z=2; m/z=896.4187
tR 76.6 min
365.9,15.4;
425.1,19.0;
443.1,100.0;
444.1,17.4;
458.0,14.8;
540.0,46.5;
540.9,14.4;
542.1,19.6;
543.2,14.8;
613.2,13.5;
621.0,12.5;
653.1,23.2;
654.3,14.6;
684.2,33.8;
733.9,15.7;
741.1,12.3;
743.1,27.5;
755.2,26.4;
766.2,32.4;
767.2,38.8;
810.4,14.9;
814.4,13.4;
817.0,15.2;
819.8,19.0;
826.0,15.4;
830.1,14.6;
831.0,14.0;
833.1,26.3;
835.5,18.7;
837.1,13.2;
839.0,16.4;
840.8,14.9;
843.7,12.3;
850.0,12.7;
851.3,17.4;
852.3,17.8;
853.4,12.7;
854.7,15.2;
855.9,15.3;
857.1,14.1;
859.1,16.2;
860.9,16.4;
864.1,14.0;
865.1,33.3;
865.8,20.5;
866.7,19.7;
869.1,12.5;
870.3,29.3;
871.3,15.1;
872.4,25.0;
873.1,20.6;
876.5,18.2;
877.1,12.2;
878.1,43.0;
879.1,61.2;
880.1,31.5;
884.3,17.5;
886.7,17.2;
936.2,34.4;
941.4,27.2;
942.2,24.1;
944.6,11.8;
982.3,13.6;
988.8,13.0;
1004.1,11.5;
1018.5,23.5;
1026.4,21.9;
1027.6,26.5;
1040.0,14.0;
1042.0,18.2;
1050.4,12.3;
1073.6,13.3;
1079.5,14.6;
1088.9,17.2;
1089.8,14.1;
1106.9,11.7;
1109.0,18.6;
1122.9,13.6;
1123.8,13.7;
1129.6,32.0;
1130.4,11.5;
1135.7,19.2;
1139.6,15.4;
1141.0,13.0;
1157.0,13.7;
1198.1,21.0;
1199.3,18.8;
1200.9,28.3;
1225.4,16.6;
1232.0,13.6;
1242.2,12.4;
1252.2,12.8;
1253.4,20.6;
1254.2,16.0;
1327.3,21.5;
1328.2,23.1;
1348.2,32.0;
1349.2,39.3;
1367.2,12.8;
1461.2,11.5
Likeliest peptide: SM(ox)MVEFDGLLLDYSR (0.50); SMM(ox)VEFDGLLLDYSR (0.40); SM(ox)MVEFDGILIDYSR (0.10)
Measured neutral mass: 1790.823 Da
Ion assignments for the leading candidate:
| m/z | ion |
|---|---|
| 425.1 | y3 |
| 540.0 | y4 |
| 653.1 | y5 |
| 766.2 | y6 |
| 879.1 | y7 |
| 936.2 | y8 |
| 1327.3 | y11 |
| 365.9 | b3 |
| 741.1 | b6 |
| 540.9 | y4 M+1 |
| 880.1 | y7 M+1 |

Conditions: Protease used: trypsin. Which fragmentation method? CID. Fragment tolerance: 0.5 m/z.